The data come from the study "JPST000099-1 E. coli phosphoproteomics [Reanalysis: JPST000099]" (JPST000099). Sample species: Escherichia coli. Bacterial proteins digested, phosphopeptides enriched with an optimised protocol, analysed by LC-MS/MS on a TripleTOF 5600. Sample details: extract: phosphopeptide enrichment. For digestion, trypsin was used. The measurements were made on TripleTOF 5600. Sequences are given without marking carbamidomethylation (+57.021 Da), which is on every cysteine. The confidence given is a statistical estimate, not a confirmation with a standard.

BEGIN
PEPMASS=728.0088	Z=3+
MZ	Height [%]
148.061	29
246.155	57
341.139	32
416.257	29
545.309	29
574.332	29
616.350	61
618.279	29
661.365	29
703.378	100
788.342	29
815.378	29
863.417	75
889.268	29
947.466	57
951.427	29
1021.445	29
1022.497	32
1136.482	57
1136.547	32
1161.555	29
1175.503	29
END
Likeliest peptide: AQDDASFVLVDASCSAEAVAR (confidence 0.90)
Molecular formula: C90H144N26O35S
Mass error: +1.7 ppm
Explained intensity: 60%
Backbone bonds with an ion: 9 of 20
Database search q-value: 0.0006
From protein: Uncharacterized protein YahJ (yahJ, P77554)
Residues the ladder does not order: A1-L9, A12-S13, A18-V19, A20-R21
Fragment matches: y2 at 246.16; y4 at 416.26; y5 at 545.31; y6 at 616.35; y12^2 at 618.28; y7 at 703.38; y8 at 863.42; b9 at 947.47; y11 at 1136.48; b11 at 1161.56